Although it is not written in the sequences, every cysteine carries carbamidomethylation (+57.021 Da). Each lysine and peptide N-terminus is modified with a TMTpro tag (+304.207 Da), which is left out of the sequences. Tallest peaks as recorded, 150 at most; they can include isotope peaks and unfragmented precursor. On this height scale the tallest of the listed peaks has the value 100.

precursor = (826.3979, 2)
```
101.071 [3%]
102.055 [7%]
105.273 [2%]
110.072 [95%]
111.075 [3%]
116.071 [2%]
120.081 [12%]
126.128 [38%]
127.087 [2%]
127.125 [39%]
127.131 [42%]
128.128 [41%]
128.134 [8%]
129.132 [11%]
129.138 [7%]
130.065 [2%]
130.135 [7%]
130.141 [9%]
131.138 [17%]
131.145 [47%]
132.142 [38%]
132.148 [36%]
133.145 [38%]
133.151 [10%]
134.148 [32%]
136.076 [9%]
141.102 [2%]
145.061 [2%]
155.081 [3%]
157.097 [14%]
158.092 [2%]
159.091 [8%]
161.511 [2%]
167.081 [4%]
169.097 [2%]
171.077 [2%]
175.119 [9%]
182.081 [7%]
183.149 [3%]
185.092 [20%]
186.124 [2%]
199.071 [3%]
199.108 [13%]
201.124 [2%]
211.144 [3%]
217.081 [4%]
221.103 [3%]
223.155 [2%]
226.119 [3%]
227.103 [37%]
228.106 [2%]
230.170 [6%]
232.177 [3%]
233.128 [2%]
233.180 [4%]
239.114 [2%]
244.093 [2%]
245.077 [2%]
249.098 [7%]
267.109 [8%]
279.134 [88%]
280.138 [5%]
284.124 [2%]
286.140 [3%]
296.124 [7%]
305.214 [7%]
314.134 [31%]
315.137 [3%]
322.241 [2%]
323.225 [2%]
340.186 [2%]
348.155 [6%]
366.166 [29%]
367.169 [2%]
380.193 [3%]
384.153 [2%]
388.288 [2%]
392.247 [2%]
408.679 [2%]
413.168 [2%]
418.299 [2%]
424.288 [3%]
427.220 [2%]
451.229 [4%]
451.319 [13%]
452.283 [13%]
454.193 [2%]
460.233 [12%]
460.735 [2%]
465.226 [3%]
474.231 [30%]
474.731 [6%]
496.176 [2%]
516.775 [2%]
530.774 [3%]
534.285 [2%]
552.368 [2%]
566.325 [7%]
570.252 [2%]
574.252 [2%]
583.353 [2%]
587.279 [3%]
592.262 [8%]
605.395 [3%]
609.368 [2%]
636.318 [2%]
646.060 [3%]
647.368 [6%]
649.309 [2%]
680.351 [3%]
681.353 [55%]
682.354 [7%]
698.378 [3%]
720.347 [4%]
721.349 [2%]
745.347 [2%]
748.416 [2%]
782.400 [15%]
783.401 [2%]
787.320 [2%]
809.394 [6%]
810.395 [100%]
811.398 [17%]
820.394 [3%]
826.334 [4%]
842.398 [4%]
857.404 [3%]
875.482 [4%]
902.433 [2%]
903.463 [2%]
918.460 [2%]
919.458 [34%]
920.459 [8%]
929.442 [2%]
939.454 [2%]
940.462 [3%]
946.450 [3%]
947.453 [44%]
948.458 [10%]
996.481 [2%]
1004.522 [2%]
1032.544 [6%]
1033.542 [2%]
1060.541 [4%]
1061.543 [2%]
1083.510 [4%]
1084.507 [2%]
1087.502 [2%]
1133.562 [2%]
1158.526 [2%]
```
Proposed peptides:
- FNDEHIPESPY (99%)
Chemical formula: C69[13C]7H107N15[15N]2O24; Bonds covered: 9 of 10; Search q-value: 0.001; Measured neutral mass: 1650.781 Da
Identified fragments:
- imm. E, 102.055
- imm. H, 110.072
- imm. H isotope, 111.075
- imm. F, 120.081
- reporter, 126.128
- reporter, 127.125
- reporter, 127.131
- reporter, 128.128
- reporter, 128.134
- reporter, 129.132
- reporter, 129.138
- reporter, 130.135
- reporter, 130.141
- reporter, 131.138
- reporter, 131.145
- reporter, 132.142
- reporter, 132.148
- reporter, 133.145
- reporter, 133.151
- reporter, 134.148
- imm. Y, 136.076
- int(SP-CO), 157.097
- int(SP-H2O), 167.081
- y1+, 182.081
- int(IP-CO), 183.149
- int(SP), 185.092
- int(ES-H2O), 199.071
- int(PE-CO), 199.108
- int(IP), 211.144
- int(ES), 217.081
- int(PE), 227.103
- int(PE) isotope, 228.106
- int(EH-CO), 239.114
- int(DE), 245.077
- int(EH-H2O), 249.098
- int(EH), 267.109
- y2+, 279.134
- y2+ isotope, 280.138
- int(PES-H2O), 296.124
- cleaved tag, 305.214
- int(PES), 314.134
- int(PES) isotope, 315.137
- int(IPE), 340.186
- y3-H2O+, 348.155
- y3+, 366.166
- y3+ isotope, 367.169
- int(EHI), 380.193
- a1+, 424.288
- int(IPES), 427.220
- b1+, 452.283
- b5-H2O++, 465.226
- b5++, 474.231
- b5++ isotope, 474.731
- int(NDEH), 496.176
- b6++, 530.774
- b2+, 566.325
- y5-H2O+, 574.252
- y5+, 592.262
- b3+, 681.353
- b3+ isotope, 682.354
- a4+, 782.400
- a4+ isotope, 783.401
- b4+, 810.395
- b4+ isotope, 811.398
- y7+, 842.398
- a5+, 919.458
- a5+ isotope, 920.459
- b5-H2O+, 929.442
- b5+, 947.453
- b5+ isotope, 948.458
- a6+, 1032.544
- a6+ isotope, 1033.542
- b6+, 1060.541
- b6+ isotope, 1061.543

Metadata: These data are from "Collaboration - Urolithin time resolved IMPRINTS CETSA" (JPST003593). Sample origin: Homo sapiens. Sample details: strain: HEK293; material: cells; fraction: 2. Proteins were digested with trypsin. Spectra from Q Exactive, fragmentation method HCD.